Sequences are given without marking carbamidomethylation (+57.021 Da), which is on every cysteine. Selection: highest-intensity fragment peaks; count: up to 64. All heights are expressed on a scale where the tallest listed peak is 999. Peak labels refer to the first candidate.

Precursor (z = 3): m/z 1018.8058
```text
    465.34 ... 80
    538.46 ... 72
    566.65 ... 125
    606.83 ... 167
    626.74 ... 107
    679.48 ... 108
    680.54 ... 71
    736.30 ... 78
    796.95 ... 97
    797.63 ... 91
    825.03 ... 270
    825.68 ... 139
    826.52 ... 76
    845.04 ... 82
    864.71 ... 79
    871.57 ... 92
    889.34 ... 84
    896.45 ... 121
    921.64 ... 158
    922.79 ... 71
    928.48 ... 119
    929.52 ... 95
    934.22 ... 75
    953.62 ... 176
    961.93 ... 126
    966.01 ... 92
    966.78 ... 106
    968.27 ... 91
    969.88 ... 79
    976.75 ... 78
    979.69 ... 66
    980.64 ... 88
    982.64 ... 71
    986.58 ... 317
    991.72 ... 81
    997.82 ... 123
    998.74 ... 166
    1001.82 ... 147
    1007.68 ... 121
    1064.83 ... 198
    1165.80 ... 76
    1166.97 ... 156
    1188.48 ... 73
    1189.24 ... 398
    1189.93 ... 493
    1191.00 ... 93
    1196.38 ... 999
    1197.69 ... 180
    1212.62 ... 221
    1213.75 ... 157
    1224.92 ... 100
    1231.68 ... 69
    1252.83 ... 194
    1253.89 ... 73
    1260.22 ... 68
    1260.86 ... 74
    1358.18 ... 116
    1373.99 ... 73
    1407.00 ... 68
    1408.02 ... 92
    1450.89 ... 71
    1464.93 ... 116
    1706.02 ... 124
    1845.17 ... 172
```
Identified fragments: none
Best match: unidentified

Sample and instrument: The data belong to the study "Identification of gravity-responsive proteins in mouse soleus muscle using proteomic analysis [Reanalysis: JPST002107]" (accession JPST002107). Taxon: Mus musculus. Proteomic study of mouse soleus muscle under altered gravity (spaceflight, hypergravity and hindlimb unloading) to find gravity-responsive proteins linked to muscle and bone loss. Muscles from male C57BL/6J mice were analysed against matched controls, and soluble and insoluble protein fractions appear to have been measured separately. Proteins were digested with trypsin. Spectrometer: LTQ Orbitrap Elite. Expect fragment mass errors of up to 0.5 m/z.